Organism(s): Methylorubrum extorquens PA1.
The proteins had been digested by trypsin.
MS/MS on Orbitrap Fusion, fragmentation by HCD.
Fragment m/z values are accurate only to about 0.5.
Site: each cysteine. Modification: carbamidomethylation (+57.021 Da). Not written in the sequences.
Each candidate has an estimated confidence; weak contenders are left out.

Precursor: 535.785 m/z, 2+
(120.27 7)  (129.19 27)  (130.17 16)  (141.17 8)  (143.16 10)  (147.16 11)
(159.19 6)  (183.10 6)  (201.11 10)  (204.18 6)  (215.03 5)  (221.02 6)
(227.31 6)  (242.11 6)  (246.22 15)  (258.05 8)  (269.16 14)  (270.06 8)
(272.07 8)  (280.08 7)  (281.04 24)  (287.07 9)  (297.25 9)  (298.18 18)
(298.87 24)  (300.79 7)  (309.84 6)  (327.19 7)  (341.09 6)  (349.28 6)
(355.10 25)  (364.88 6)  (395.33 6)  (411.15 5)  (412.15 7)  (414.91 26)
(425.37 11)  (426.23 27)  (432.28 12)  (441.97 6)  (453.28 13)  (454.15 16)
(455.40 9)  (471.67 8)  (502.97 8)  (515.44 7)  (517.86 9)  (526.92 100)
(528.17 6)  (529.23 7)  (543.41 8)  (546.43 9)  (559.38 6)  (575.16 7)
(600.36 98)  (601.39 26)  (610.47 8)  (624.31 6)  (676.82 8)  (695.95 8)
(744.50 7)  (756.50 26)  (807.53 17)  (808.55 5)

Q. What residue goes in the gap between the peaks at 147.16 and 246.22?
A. The peaks are 99.06 apart, matching valine (V) with residue mass 99.07.

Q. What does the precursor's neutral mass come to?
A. It is 1069.555 Da, since (m/z − 1.00728) × 2 gives that value.

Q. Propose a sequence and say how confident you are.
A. QWGVPAGEVK
ID confidence: near certain

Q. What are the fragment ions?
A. 147.16 (y_1+) | 246.22 (y_2+) | 432.28 (y_4+) | 600.36 (y_6+) | 300.79 (y_6++) | 756.50 (y_8+) | 129.19 (y_1-H2O+) | 297.25 (b_2-H2O+) | 298.18 (b_2-NH3+) | 355.10 (b_3-NH3+) | 453.28 (b_4-H2O+) | 454.15 (b_4-NH3+) | 526.92 (prec-H2O++) | 159.19 (immonium W) | 601.39 (y_6+ iso1)

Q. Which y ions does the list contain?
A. y1, y2, y4, y6 and y8.

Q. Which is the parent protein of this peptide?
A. Xanthine dehydrogenase family protein molybdopterin-binding subunit (KEC54_26000, A0AAX3WDQ1), residues 168 to 177 (other genes whose proteins hold it: 2).

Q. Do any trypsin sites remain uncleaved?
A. No missed cleavages.